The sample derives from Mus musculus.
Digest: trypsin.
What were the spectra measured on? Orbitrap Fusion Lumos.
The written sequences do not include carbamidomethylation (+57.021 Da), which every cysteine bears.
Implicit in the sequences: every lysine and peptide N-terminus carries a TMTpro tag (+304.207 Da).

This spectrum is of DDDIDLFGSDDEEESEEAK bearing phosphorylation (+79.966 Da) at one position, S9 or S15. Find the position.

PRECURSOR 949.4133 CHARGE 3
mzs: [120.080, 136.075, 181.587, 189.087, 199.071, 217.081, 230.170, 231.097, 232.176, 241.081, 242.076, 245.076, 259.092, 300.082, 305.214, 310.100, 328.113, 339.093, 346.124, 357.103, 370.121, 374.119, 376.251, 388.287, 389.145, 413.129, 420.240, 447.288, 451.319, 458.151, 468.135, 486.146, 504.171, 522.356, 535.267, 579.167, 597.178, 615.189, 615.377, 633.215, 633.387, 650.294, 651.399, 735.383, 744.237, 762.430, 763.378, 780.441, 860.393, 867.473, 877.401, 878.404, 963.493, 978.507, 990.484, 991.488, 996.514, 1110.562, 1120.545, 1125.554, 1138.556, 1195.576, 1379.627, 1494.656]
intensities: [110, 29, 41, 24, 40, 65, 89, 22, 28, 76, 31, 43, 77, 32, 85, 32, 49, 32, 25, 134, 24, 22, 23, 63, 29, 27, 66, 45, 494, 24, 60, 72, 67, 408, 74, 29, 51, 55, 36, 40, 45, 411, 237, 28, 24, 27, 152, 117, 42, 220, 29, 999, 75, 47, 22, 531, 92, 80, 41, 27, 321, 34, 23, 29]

What is seen for y5 at 867.473, y6 at 996.514 and y7 at 1125.554 fits S9 and does not fit S15. Result: site S9, DDDIDLFGS[Phospho]DDEEESEEAK.

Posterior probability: 99%
Fragment annotation:
  451.32 y1
  522.36 y2
  651.40 y3
  780.44 y4
  867.47 y5
  996.51 y6
  1125.55 y7
  420.24 b1
  535.27 b2
  650.29 b3
  763.38 b4
  878.40 b5
  991.49 b6
  1138.56 b7
  1195.58 b8
  633.39 y3-H2O
  762.43 y4-H2O
  978.51 y6-H2O
  860.39 b5-H2O
  1120.55 b7-H2O
  1379.63 b10-H3PO4
  1494.66 b11-H3PO4
  735.38 a4
  963.49 a6
  1110.56 a7
  189.09 internal-ES-CO
  199.07 internal-ES-H2O
  217.08 internal-ES
  231.10 internal-EE-CO
  241.08 internal-EE-H2O
  245.08 internal-DE
  259.09 internal-EE
  328.11 internal-EES-H2O
  346.12 internal-EES
  374.12 internal-DEE
  120.08 imm(F)
  305.21 tag ion